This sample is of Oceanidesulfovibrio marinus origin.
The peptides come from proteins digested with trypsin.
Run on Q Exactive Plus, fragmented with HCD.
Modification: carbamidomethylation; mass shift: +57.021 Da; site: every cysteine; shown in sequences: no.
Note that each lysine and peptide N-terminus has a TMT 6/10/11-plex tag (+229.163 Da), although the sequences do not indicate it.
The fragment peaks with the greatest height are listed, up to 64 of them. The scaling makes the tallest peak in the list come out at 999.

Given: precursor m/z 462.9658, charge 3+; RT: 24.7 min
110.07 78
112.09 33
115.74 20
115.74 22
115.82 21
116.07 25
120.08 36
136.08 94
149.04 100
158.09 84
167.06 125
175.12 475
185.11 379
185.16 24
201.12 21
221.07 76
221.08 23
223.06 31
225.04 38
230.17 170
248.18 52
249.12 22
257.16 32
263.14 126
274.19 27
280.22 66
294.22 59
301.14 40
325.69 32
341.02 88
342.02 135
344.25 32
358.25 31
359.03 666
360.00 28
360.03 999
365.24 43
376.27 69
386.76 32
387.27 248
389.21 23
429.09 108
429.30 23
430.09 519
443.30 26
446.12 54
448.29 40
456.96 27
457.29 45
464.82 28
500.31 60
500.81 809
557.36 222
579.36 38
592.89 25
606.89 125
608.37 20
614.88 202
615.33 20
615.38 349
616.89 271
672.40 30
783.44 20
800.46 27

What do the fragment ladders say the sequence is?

Converting the precursor at m/z 462.9658 (3+) to neutral mass gives 1385.876 Da.

y-ion ladder, read starting at the C-terminus, from H2O plus a proton (19.018):
y1 175.12: +156.10 = R
y2 274.19: +99.07 = V
y3 387.27: +113.08 = L/I
y5 615.38: +228.11 = possibly D + L/I, or E + V, or M + P
y6 672.40: +57.02 = G
y7 800.46: +128.06 = Q
From the last y ion to the whole peptide (MH+): 586.42 = K(+229.16) with the terminal +229.16

These steps get as far as KQG[228.11]LVR, leaving the gaps open. I and L are not distinguished.

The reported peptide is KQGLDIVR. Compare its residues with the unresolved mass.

228.11: LD, 228.111 by calculation
Total: 1385.876 Da calculated, 1385.876 Da from the precursor.

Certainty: 99%
Explained peaks: {"500.81": "b5++", "175.12": "y1+", "615.38": "y5+", "387.27": "y3+", "557.36": "b6++", "230.17": "whole tag", "606.89": "b7++", "158.09": "y1-NH3+", "294.22": "b1++", "457.29": "precursor-NH3+++", "112.09": "immonium R-NH3", "257.16": "y2-NH3+", "386.76": "b3++", "358.25": "b2++", "672.40": "y6+", "456.96": "precursor-H2O+++", "800.46": "y7+", "274.19": "y2+", "443.30": "b4++"}